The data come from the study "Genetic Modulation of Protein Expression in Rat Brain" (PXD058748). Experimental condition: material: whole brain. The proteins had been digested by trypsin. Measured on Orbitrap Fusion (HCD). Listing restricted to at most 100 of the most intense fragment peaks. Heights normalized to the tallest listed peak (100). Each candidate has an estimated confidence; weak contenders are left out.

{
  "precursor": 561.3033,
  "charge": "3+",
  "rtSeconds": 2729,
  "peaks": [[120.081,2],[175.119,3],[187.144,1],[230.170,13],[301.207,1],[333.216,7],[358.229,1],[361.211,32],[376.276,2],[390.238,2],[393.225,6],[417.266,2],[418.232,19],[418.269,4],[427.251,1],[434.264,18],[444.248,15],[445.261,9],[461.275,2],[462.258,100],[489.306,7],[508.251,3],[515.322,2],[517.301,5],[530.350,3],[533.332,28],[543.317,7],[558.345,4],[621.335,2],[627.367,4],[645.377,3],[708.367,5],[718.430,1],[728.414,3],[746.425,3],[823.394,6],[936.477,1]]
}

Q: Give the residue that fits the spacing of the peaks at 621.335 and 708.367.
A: The observed gap, 87.032, agrees with the residue mass of serine (S), 87.032.

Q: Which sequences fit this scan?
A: (+229.16)-AGSISTLDSLDFAR
ID confidence: 0.99
Other possibilities: n/a

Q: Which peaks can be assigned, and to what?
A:
120.081,imm F
175.119,y1
230.170,intact tag
301.207,b1
358.229,b2
393.225,y3
417.266,a3
427.251,b3-H2O
445.261,b3
508.251,y4
530.350,a4
558.345,b4
621.335,y5
627.367,b5-H2O
645.377,b5
708.367,y6
718.430,a6
728.414,b6-H2O
746.425,b6
823.394,y7
936.477,y8